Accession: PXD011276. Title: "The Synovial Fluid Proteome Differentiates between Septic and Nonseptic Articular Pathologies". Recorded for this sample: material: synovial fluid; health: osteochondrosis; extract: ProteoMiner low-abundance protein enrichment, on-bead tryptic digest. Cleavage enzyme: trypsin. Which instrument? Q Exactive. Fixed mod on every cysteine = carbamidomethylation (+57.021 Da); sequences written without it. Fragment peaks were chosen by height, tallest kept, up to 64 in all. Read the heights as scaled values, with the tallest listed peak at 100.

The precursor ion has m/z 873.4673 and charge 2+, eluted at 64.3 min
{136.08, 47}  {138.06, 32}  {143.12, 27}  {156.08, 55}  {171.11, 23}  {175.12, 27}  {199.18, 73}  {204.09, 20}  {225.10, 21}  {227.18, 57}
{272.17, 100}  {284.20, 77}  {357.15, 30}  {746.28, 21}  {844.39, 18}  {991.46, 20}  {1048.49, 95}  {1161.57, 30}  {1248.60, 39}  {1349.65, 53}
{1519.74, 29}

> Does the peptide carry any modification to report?
No, there is none to report.

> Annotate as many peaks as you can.
m/z 175.12: y(1)
m/z 272.17: y(2)
m/z 844.39: y(6)
m/z 991.46: y(7)
m/z 1048.49: y(8)
m/z 1161.57: y(9)
m/z 1248.60: y(10)
m/z 1349.65: y(11)
m/z 1519.74: y(13)
m/z 227.18: b(2)
m/z 284.20: b(3)
m/z 199.18: a(2)
m/z 143.12: LG-CO internal
m/z 171.11: LG internal

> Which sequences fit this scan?
1. LLGLTSIGFQWEEPR	99%

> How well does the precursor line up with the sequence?
Expected m/z 873.4647; deviation +3.0 ppm.

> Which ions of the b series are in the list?
b2 and b3.